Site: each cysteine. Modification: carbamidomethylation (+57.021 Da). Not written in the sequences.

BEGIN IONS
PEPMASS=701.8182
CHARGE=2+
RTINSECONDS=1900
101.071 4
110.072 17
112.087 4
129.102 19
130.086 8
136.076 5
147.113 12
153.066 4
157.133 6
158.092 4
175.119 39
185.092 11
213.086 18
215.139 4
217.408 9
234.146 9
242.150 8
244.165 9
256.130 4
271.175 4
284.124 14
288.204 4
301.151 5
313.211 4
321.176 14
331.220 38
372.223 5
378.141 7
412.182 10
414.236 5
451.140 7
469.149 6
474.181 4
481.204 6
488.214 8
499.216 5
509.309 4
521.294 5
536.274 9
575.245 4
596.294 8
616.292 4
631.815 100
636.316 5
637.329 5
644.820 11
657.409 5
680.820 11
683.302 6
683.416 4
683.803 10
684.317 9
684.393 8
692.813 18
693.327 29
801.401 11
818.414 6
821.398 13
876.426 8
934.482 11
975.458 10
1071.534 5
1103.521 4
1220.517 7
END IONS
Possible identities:
1) [Acetyl]-ECHLNADTVSSK (confidence 85%)
Mods: acetylation on the N-terminus | Elemental formula: C56H91N17O23S | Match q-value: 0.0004 | Source protein: AP-2 complex subunit beta (Ap2b1, Q9DBG3) | Position in protein: 856-867 | Observed mass: 1401.622 Da
Peaks accounted for:
110.072,imm. H
129.102,y1-H2O
130.086,y1-NH3
147.113,y1
234.146,y2
321.176,y3
451.140,b3-H2O
469.149,b3
521.294,y5
536.274,y10++
616.292,y11++
636.316,y6
692.813,parent-H2O++
821.398,y8
934.482,y9
1071.534,y10

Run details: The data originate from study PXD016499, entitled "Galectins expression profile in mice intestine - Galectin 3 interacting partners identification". Species of origin: Mus musculus. Conditions of this sample: strain: C57BL/6; material: jejunum enterocytes. The digesting enzyme was trypsin. These are HCD spectra.